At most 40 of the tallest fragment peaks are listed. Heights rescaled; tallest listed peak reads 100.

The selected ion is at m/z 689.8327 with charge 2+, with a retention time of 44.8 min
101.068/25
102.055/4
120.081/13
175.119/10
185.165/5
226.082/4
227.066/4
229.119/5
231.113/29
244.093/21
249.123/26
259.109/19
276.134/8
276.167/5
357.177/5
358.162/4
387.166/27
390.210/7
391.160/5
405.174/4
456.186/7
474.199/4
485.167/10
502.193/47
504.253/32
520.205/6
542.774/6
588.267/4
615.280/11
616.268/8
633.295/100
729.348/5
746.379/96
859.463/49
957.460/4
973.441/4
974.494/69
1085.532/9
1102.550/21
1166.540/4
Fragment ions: 175.119 (y1); 276.167 (y2); 390.210 (y3); 504.253 (y4); 859.463 (y7); 974.494 (y8); 1102.550 (y9); 405.174 (b3); 520.205 (b4); 633.295 (b5); 746.379 (b6); 957.460 (y8-NH3); 1085.532 (y9-NH3); 542.774 (y9-H2O²⁺); 259.109 (b2-H2O); 387.166 (b3-H2O); 502.193 (b4-H2O); 615.280 (b5-H2O); 616.268 (b5-NH3); 729.348 (b6-NH3); 102.055 (a1); 249.123 (a2); 229.119 (int. DL); 244.093 (int. QD); 276.134 (int. FQ); 357.177 (int. QDL); 391.160 (int. FQD); 120.081 (F immonium)
Proposed peptides:
1) EFQDLIENNTR (confident)
Modifications: none
Elemental formula: C58H91N17O22
Monoisotopic mass: 1377.6525 Da
Matched intensity: 86%
Bonds covered: 9 of 10
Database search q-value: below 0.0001
Protein: L-tryptophan decarboxylase PsiD-like domain-containing protein (SMACR_08720, A0A8S8ZF21)
Position in protein: 77-87
Taxon: Sordaria macrospora
Observed mass: 1377.651 Da
Order taken from the database: E1-F2

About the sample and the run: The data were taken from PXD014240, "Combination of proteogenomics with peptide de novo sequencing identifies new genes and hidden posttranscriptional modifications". The sample originates from Sordaria macrospora. Enzyme used for proteolysis: trypsin.